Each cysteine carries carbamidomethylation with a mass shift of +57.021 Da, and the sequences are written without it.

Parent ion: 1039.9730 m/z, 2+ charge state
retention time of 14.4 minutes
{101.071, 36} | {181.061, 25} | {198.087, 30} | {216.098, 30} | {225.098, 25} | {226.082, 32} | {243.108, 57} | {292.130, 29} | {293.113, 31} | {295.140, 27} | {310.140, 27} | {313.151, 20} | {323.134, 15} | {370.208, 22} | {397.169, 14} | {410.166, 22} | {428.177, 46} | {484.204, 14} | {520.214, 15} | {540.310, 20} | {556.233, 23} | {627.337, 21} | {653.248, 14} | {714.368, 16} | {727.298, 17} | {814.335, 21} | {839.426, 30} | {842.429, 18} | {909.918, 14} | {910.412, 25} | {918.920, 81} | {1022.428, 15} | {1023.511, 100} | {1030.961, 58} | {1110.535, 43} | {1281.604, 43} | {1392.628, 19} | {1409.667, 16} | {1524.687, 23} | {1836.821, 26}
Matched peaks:
- y2 +QY, 310.14
- y3 +S, 397.17
- y4 +S, 484.20
- y8, 839.43
- y10 +PS, 1023.51
- y11 +S, 1110.54
- y13 +GN, 1281.60
- y14 +Q, 1409.67
- y15 +D, 1524.69
- y18 +PSQ, 1836.82
- y18++, 918.92
- b2 +QN, 243.11
- y2-H2O, 292.13
- y2-NH3, 293.11
- y14-NH3, 1392.63
- y18-H2O++, 909.92
- y18-NH3++, 910.41
- b2-H2O, 225.10
- b2-NH3, 226.08
- b3-NH3, 323.13
- b4-NH3, 410.17
- b6-NH3, 653.25
- a1, 101.07
- precursor-H2O++, 1030.96
- internal-SQ-H2O, 198.09
- internal-SQ, 216.10
- internal-PSQ-H2O, 295.14
- internal-PSQ, 313.15
- internal-PSGK, 370.21
- internal-PSQD, 428.18
- internal-PSGKGI, 540.31
- internal-PSQDQ, 556.23
Sequence: QNPSQDQGNSPSGKGISSQY
Probability correct: 99%
PTMs: none; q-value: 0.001; Species: Homo sapiens; Observed mass: 2077.931 Da; Residues whose order the peaks leave open: Q1-N2, P3-Q5, G8-N9, P11-S12, G13-I16, Q19-Y20

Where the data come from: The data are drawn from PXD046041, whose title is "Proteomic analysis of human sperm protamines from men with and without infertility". Taxon: Homo sapiens. Conditions of this sample: material: sperm; extract: acid-extracted protamines, gel bands of protamine 1 and 2. Proteolysis: chymotrypsin. Run on Orbitrap Fusion Lumos.